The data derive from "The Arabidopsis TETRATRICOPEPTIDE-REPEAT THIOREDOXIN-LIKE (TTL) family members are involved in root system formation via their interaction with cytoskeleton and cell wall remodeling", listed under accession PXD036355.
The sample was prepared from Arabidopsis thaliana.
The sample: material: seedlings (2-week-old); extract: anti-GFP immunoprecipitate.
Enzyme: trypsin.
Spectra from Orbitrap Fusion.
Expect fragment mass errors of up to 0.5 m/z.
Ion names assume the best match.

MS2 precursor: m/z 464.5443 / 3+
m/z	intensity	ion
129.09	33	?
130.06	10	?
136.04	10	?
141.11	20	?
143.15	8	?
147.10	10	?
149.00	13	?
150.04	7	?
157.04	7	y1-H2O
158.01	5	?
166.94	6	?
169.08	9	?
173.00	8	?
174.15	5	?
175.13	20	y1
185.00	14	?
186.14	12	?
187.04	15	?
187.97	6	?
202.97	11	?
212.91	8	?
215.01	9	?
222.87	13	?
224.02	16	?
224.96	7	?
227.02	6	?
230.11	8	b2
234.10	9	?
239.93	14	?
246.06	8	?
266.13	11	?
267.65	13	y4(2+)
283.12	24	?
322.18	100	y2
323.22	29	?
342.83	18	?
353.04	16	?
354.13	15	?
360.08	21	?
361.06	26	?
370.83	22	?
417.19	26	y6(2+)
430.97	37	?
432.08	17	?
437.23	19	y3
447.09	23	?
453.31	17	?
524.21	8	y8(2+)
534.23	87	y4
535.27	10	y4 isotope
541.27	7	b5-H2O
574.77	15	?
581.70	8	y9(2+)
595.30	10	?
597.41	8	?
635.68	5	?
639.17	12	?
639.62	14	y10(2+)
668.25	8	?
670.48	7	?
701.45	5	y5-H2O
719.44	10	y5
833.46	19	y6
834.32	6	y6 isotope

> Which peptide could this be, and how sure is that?
NDDDVNK[Carbamidomethyl]PDFR
Certainty: 90%
Could also be: none close

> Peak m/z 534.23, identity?
It is y4 at m/z 534.23: the last 4 residues (PDFR), charge 1+.